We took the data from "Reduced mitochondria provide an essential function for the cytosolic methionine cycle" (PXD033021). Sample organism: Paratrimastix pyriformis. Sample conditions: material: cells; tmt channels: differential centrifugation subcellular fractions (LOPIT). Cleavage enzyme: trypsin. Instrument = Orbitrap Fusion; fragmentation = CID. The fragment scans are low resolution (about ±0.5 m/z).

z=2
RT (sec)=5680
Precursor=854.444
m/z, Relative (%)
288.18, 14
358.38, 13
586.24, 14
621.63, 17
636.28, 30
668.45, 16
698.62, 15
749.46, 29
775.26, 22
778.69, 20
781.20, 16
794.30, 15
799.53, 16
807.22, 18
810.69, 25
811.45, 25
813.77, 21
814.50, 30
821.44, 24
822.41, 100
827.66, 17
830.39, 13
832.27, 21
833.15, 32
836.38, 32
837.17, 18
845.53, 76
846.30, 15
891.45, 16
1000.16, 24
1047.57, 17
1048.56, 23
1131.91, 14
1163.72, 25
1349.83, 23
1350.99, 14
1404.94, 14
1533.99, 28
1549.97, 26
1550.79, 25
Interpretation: (tmt)-EGESTVQSIMLER
ID confidence: secure
Close rivals: nothing close
Modifications: a TMT 6/10/11-plex tag on the N-terminus
Chemical formula: C68[13C]4H123N18[15N]O26S
Calculated monoisotopic mass: 1706.8712 Da
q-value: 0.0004
Protein match: Transmembrane protein (PAPYR_2455, A0ABQ8UPB5)
Protein's organism: Paratrimastix pyriformis
Residues the ladder does not order: G2-E3, S4-V6, Q7-S8, I9-L11
Identified fragments: {"1163.72": "y10+", "1349.83": "y12+", "832.27": "b6+", "1047.57": "b8+", "1404.94": "b11+", "1533.99": "b12+", "814.50": "b6-H2O+", "845.53": "parent-H2O++", "1350.99": "y12+ isotope"}